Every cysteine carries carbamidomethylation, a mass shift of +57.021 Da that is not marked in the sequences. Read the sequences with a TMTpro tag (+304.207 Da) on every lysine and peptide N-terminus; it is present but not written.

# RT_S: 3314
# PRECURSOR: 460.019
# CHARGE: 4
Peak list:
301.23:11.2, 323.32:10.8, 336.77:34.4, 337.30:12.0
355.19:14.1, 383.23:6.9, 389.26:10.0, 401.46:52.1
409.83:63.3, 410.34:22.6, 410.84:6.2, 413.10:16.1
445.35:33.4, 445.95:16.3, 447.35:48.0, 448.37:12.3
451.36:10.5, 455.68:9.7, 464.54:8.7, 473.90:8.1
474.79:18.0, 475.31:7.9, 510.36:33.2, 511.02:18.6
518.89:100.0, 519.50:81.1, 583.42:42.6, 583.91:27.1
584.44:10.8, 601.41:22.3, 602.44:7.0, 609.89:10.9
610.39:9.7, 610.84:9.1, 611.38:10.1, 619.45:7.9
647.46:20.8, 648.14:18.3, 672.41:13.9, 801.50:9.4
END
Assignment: AAPGAEFAPNKR [high, 99%]
PTMs: only the fixed ones
Theoretical neutral mass: 1836.0503 Da
Intensity explained: 58%
Organism: Homo sapiens
Neutral mass: 1836.047 Da
Annotation:
ion	m/z
b6++	401.46
y4++	409.83
y8+++	413.10
y5++	445.35
b2	447.35
b2 iso1	448.37
precursor-H2O++++	455.68
y10+++	464.54
b7++	474.79
b8++	510.36
y6++	518.89
y7++	583.42
b4	601.41
b4 iso1	602.44
y9++	647.46
b5	672.41
b6	801.50

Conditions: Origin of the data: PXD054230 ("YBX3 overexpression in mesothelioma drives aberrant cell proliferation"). The sample comes from Homo sapiens. Proteins were subjected to digestion with trypsin. The instrument was Orbitrap Fusion Lumos, and the fragmentation method was CID. Expect fragment mass errors of up to 0.5 m/z.